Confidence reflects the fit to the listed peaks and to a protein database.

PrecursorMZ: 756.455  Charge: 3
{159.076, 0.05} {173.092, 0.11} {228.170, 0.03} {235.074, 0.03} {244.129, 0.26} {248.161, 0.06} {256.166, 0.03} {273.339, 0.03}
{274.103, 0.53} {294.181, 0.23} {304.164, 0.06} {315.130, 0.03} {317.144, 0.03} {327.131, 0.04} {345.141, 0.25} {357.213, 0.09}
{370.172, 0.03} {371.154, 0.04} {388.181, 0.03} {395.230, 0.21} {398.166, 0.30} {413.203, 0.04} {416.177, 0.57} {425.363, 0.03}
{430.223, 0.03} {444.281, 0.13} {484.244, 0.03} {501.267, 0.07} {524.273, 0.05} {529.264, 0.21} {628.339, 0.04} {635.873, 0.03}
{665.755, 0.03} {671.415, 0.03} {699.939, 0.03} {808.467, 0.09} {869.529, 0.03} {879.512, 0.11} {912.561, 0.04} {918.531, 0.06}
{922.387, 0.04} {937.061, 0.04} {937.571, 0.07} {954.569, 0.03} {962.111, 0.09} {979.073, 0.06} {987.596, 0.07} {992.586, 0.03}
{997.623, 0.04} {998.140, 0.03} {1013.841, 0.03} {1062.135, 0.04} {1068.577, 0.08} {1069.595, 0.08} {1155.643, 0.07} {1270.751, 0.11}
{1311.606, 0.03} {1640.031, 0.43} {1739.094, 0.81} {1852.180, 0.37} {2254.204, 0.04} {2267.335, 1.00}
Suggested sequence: TGDAAIVKIKPVRPLAIETFK (very strong)
PTMs: none
Chemical formula: C105H179N27O28
Theoretical neutral mass: 2266.3413 Da
Backbone bonds with an ion: 11 of 20
Protein's organism: Nitrososphaera viennensis
Neutral mass: 2266.343 Da
Residues whose order the peaks leave open: T1-G2, K8-K10, P11-R13, P14-I17, F20-K21
Annotation: b2 at 159.076, int VK at 228.170, int AAI at 256.166, b3 at 274.103, y2 at 294.181, int GDAA at 315.130, a4 at 317.144, b4-H2O at 327.131, b4 at 345.141, a5 at 388.181, y3 at 395.230, b5-H2O at 398.166, b5 at 416.177, a6 at 501.267, y4 at 524.273, b6 at 529.264, b7 at 628.339, y11^2 at 635.873, y8 at 918.531, b18^2 at 937.061, b18^2 iso1 at 937.571, y17^2 at 962.111, b19-NH3^2 at 979.073, b19^2 at 987.596, y11 at 1270.751, y14 at 1640.031, y15 at 1739.094, y16 at 1852.180

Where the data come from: Sample: Nitrososphaera viennensis EN76. The sample: strain: EN76; material: cells; treatment: copper limitation (TETA chelator); time: 13 days; extract: TRIzol protein extract. Enzymatic digestion was performed using trypsin. The mass spectrometer used for acquisition was Q Exactive Plus. Multiply charged fragments may be listed at their singly charged m/z, since the data were charge-deconvoluted.